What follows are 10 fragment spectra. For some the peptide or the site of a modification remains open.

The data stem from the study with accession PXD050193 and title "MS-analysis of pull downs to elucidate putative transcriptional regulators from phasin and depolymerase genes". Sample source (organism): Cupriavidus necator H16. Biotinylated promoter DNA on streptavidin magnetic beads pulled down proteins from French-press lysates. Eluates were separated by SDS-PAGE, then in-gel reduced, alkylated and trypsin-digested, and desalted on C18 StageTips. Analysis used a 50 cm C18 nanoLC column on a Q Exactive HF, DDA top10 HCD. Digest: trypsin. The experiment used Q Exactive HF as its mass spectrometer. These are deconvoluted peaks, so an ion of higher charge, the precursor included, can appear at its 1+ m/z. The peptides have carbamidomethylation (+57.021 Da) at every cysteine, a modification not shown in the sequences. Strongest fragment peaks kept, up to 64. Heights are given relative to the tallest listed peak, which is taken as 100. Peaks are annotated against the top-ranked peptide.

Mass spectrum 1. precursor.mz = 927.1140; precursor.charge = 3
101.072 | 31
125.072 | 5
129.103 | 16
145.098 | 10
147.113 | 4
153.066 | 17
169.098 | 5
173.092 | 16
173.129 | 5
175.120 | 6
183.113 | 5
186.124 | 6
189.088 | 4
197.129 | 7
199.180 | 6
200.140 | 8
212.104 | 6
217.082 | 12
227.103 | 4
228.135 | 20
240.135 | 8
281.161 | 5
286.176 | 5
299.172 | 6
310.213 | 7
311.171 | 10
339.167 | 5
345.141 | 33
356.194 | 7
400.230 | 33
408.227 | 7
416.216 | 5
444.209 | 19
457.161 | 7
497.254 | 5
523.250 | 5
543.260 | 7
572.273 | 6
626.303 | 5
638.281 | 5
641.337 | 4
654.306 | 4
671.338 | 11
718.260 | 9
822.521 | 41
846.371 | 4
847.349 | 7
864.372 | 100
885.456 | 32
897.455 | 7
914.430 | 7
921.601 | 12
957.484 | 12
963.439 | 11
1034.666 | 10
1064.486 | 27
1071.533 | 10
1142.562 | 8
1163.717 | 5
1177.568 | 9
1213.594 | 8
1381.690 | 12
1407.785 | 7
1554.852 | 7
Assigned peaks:
  147.113 y(1) +K
  408.227 y(3) +NF
  523.250 y(4) +D
  638.281 y(5) +D
  864.372 y(7) +PE
  963.439 y(8) +V
  1064.486 y(9) +T
  1177.568 y(10) +I
  217.082 b(2) +SE
  345.141 b(3) +Q
  444.209 b(4) +V
  572.273 b(5) +Q
  671.338 b(6) +V
  129.103 y(1)-H2O
  846.371 y(7)-H2O
  847.349 y(7)-NH3
  654.306 b(6)-NH3
  189.088 a(2)
  416.216 a(4)
  356.194 int(QVQ)
  101.072 immonium Q
Interpretation: SEQVQVSLGDSNSSALITVPEDDNFK - 99%
Calculated mass: 2778.3196 Da; Order not shown by the fragments: S1-E2, S7-L16, P20-E21, N24-F25

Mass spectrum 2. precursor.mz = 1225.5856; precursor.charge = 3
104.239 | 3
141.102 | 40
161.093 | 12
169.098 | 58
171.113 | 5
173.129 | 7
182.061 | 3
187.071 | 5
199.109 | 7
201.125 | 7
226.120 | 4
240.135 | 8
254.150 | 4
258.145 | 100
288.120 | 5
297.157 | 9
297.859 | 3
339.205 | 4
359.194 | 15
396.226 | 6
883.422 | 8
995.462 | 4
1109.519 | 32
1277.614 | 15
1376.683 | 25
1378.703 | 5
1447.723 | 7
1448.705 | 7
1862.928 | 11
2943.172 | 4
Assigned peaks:
  161.093 y(2) +AA
  359.194 y(4) +TP
  258.145 b(3) +GVT
  1109.519 b(11)
  1277.614 b(13) +PA
  1376.683 b(14) +V
  1447.723 b(15) +A
  1862.928 b(19)
  240.135 b(3)-H2O
  339.205 b(4)-H2O
  141.102 int(PA-CO)
  169.098 int(PA)
  171.113 int(AV)
  173.129 int(VT-CO)
  187.071 int(EG)
  199.109 int(TP)
  201.125 int(VT)
  226.120 int(QP)
  288.120 int(SEA)
  297.157 int(QPA)
  396.226 int(PAGAV)
Interpretation: GVTVITHGDDNPAVASISQPAGAVSEAAEGGEAAGETPAA - 60%

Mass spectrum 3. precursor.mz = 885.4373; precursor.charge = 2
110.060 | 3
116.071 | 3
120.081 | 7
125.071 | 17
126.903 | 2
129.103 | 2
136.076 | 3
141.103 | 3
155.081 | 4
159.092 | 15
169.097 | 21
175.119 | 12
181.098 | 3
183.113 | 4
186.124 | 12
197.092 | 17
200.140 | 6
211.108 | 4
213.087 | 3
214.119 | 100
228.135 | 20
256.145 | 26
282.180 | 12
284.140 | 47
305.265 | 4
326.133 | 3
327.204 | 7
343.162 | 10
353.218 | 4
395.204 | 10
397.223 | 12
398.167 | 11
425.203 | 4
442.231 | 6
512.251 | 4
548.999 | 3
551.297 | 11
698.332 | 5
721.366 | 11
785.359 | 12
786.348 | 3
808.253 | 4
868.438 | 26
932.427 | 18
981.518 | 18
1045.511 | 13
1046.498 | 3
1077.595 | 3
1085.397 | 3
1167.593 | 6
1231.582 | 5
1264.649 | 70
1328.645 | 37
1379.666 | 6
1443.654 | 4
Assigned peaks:
  175.119 y(1) +R
  395.204 y(3) +GY
  551.297 y(5) +GV
  698.332 y(6) +M(ox)
  785.359 y(7) +S
  932.427 y(8) +F
  1045.511 y(9) +L
  1231.582 y(10) +W
  1328.645 y(11) +P
  1443.654 y(12) +D
  214.119 b(2) +VN
  327.204 b(3) +L
  442.231 b(4) +D
  721.366 y(7)-CH4SO
  981.518 y(9)-CH4SO
  1167.593 y(10)-CH4SO
  1264.649 y(11)-CH4SO
  1379.666 y(12)-CH4SO
  197.092 b(2)-NH3
  425.203 b(4)-NH3
  186.124 a(2)
  200.140 int(NL-CO)
  213.087 int(DP)
  228.135 int(NL)
  256.145 int(PW-CO)
  284.140 int(PW)
  343.162 int(NLD)
  397.223 int(PWL)
  512.251 int(LDPW)
  120.081 immonium F
  136.076 immonium Y
  159.092 immonium W
Interpretation: VNLDPWLFSM(ox)GVGYR - 99%
Calculated mass: 1768.8607 Da; Order not shown by the fragments: V1-N2, G11-V12, G13-Y14

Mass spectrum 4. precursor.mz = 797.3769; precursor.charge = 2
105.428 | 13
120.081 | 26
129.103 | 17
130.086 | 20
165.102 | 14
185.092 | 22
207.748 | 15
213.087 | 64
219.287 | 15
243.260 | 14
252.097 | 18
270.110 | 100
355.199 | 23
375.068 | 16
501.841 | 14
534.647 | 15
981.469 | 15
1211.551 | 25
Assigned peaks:
  981.469 y(8)
  1211.551 y(10) +TE
  213.087 b(2) +DP
  270.110 b(3) +G
  129.103 y(1)-H2O
  130.086 y(1)-NH3
  252.097 b(3)-H2O
  185.092 a(2)
  120.081 immonium F
Interpretation: DPGLTEADVIEFCK - 90%
Calculated mass: 1592.7392 Da; Order not shown by the fragments: D1-P2, T5-E6, A7-K14

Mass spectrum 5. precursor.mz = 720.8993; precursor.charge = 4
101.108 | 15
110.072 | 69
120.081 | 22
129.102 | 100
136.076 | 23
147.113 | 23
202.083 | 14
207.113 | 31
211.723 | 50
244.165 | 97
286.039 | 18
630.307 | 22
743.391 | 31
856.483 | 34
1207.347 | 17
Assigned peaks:
  147.113 y(1) +K
  244.165 y(2) +P
  630.307 b(6)
  743.391 b(7) +L
  856.483 b(8) +I
  129.102 y(1)-H2O
  101.108 a(1)
  110.072 immonium H
  120.081 immonium F
Interpretation: KGDEVTLILTNLDKIEDLTHGFAIPK - 60%

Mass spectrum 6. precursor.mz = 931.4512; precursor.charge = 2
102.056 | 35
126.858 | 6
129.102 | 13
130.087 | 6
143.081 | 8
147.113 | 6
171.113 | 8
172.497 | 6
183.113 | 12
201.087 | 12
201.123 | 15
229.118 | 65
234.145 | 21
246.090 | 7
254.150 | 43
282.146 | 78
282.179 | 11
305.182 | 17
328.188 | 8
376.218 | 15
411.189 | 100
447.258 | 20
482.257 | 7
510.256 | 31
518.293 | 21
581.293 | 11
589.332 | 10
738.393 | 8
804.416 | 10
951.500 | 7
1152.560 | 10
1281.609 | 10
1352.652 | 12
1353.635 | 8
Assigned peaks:
  147.113 y(1) +K
  234.145 y(2) +S
  305.182 y(3) +A
  376.218 y(4) +A
  447.258 y(5) +A
  518.293 y(6) +A
  589.332 y(7) +A
  804.416 y(9) +NT
  951.500 y(10) +F
  1152.560 y(12) +NS
  1281.609 y(13) +E
  1352.652 y(14) +A
  282.146 b(3) +(pyro)-QAV
  411.189 b(4) +E
  510.256 b(5) +V
  581.293 b(6) +A
  129.102 y(1)-H2O
  130.087 y(1)-NH3
  254.150 a(3)
  143.081 int(AA)
  171.113 int(AV)
  201.087 int(AE)
  201.123 int(VE-CO)
  229.118 int(VE)
  328.188 int(VEV)
  102.056 immonium E
Interpretation: (pyro)-QAVEVAENSFNTAAAAASK - 99%
Calculated mass: 1860.8854 Da; Order not shown by the fragments: Q1-V3, N8-S9, N11-T12

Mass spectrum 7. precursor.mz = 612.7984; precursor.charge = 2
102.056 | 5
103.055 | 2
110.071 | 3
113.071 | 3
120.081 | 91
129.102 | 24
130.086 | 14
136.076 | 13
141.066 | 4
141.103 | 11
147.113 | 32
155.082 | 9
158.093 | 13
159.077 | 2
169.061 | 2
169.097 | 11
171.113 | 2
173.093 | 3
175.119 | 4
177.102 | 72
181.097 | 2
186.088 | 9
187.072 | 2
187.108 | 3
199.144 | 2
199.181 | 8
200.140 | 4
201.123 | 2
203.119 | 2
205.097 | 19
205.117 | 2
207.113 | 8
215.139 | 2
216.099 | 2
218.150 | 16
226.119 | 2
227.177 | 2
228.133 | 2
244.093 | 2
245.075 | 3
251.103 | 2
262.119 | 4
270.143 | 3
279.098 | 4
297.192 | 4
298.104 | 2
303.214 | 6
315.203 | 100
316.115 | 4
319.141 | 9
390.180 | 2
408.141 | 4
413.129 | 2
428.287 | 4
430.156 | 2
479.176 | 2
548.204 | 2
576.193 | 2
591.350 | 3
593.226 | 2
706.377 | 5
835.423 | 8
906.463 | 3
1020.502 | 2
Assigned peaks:
  147.113 y(1) +K
  218.150 y(2) +A
  315.203 y(3) +P
  428.287 y(4) +I
  591.350 y(5) +Y
  706.377 y(6) +D
  835.423 y(7) +E
  906.463 y(8) +A
  1020.502 y(9) +N
  205.097 b(2) +GF
  319.141 b(3) +N
  390.180 b(4) +A
  129.102 y(1)-H2O
  130.086 y(1)-NH3
  200.140 y(2)-H2O
  201.123 y(2)-NH3
  297.192 y(3)-H2O
  177.102 a(2)
  141.103 int(PA-CO)
  158.093 int(NA-CO)
  169.097 int(PA)
  186.088 int(NA)
  245.075 int(ED)
  251.103 int(DY-CO)
  262.119 int(FN)
  279.098 int(DY)
  298.104 int(AED-H2O)
  316.115 int(AED)
  408.141 int(EDY)
  430.156 int(NAED)
  479.176 int(AEDY)
  102.056 immonium E
  120.081 immonium F
  136.076 immonium Y
Interpretation: GFNAEDYIPAK - 99%
Calculated mass: 1223.5823 Da; Order not shown by the fragments: G1-F2

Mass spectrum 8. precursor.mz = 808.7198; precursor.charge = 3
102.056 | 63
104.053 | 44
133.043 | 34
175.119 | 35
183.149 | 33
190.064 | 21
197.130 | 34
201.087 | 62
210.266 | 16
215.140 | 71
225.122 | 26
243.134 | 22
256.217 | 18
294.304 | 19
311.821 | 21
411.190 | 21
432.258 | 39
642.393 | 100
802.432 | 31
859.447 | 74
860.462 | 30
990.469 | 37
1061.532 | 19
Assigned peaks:
  175.119 y(1) +R
  432.258 y(4) +GTV
  642.393 y(6) +PI
  802.432 y(7) +C
  859.447 y(8) +G
  1061.532 y(10) +AM
  243.134 b(2) +EI
  225.122 b(2)-H2O
  411.190 b(4)-H2O
  102.056 a(1)
  215.140 a(2)
  201.087 int(AE)
  104.053 immonium M
  133.043 immonium C(cam)
Interpretation: EIEGLSYEEIAEAMGCPIGTVR - 90%
Calculated mass: 2423.1349 Da; Order not shown by the fragments: E1-I2, E3-E12, A13-M14, P17-I18, G19-V21

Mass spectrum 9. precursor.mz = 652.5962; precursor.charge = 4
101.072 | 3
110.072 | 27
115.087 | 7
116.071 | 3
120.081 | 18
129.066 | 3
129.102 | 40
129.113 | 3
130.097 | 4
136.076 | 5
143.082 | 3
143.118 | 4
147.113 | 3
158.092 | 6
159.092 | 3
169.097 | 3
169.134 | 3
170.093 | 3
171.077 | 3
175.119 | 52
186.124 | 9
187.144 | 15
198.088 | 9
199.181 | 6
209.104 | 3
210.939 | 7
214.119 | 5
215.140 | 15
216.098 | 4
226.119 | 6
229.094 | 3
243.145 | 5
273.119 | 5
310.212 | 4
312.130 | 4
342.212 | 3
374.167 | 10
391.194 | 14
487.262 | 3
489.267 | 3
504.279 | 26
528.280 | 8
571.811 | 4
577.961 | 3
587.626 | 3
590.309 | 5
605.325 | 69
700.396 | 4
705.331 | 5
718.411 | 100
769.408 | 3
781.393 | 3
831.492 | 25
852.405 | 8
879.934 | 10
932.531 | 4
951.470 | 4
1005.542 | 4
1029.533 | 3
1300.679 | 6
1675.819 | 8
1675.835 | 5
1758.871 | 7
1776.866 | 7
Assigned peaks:
  175.119 y(1) +R
  391.194 y(3) +TD
  504.279 y(4) +I
  605.325 y(5) +T
  718.411 y(6) +I
  831.492 y(7) +I
  932.531 y(8) +T
  243.145 b(2) +KN
  342.212 b(3) +V
  528.280 b(5) +AD
  769.408 b(8) +GIA
  1005.542 b(10) +HV
  571.811 b(11)++ +H
  1300.679 b(13) +AS
  781.393 b(15)++ +FN
  1675.835 b(16) +N
  1776.866 b(17) +T
  158.092 y(1)-NH3
  273.119 y(2)-NH3
  374.167 y(3)-NH3
  700.396 y(6)-H2O
  226.119 b(2)-NH3
  1758.871 b(17)-H2O
  879.934 b(17)-H2O++
  186.124 int(NV-CO)
  187.144 int(TI-CO)
  198.088 int(NT-H2O)
  209.104 int(AH)
  214.119 int(NV)
  215.140 int(TI)
  216.098 int(NT)
  229.094 int(NN)
  110.072 immonium H
  120.081 immonium F
  129.113 immonium R
Interpretation: KNVADGIAHVHASFNNTIITITDR - 99%
Calculated mass: 2606.3565 Da; Order not shown by the fragments: K1-N2, A4-D5, G6-A8, H9-V10, A12-S13, F14-N15, T22-D23

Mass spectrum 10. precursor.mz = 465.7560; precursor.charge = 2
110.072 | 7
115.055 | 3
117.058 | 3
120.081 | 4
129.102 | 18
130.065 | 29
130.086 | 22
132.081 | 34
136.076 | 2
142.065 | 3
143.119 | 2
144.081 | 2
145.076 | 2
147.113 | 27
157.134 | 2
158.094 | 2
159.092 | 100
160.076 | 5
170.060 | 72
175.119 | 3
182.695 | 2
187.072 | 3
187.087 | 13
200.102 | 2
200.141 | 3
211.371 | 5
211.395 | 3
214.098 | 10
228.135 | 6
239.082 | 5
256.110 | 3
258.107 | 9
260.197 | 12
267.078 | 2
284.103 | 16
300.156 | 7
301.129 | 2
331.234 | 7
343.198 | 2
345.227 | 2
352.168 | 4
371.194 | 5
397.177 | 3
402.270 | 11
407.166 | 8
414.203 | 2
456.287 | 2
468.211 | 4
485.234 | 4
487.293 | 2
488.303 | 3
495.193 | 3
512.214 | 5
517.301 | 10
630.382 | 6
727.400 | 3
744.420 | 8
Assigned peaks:
  147.113 y(1) +K
  260.197 y(2) +I
  331.234 y(3) +A
  402.270 y(4) +A
  517.301 y(5) +D
  630.382 y(6) +L
  744.420 y(7) +N
  301.129 b(2) +WN
  129.102 y(1)-H2O
  130.086 y(1)-NH3
  727.400 y(7)-NH3
  284.103 b(2)-NH3
  512.214 b(4)-NH3
  187.072 int(DA)
  200.141 int(NL-CO)
  228.135 int(NL)
  258.107 int(DAA)
  300.156 int(LDA)
  371.194 int(LDAA)
  159.092 immonium W
Interpretation: WNLDAAIK - 99%
Calculated mass: 929.4971 Da; Order not shown by the fragments: none